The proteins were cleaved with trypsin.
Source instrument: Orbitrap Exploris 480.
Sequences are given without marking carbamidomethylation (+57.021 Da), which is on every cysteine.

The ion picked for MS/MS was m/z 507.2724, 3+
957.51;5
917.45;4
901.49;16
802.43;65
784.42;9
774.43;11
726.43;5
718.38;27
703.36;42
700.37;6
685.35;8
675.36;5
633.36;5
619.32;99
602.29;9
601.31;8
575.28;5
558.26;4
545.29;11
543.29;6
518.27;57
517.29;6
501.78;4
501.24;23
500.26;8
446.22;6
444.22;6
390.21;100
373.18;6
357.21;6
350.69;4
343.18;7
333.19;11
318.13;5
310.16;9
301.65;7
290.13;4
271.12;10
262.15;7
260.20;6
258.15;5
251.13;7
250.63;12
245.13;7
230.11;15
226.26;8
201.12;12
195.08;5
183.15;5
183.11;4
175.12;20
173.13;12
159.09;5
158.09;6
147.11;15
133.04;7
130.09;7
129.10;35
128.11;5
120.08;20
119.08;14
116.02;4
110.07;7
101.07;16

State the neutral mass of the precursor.
1518.795 Da, i.e. (m/z − 1.00728) × 3.

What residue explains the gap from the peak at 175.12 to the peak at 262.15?
The residue mass of serine (S) is 87.03, which matches the gap of 87.03.

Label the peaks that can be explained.
101.07 immonium Q; 158.09 y1-NH3; 159.09 immonium W; 173.13 internal-VT-CO; 175.12 y1; 183.11 internal-VT-H2O; 201.12 internal-VT; 230.11 internal-TQ; 245.13 y2-NH3; 250.63 y5-H2O++; 258.15 internal-VTG; 262.15 y2; 290.13 internal-MW-CO; 310.16 y6++; 318.13 internal-MW; 333.19 y3; 343.18 b6-H2O++; 350.69 y7-H2O++; 357.21 internal-VTGV; 373.18 y4-NH3; 390.21 y4; 444.22 internal-WVTG; 446.22 b3; 500.26 y5-H2O; 501.24 y5-NH3; 501.78 b9++; 518.27 y5; 545.29 b4; 601.31 y6-H2O; 602.29 y6-NH3; 619.32 y6; 675.36 a6; 685.35 b6-H2O; 700.37 y7-H2O; 703.36 b6; 718.38 y7; 774.43 a7; 784.42 b7-H2O; 802.43 b7; 901.49 b8; 957.51 y10-H2O

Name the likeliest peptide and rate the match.
#1 KMWVTGVVTQGASR (firm)

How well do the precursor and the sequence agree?
Error in ppm: -1.5 (calculated m/z 507.2732).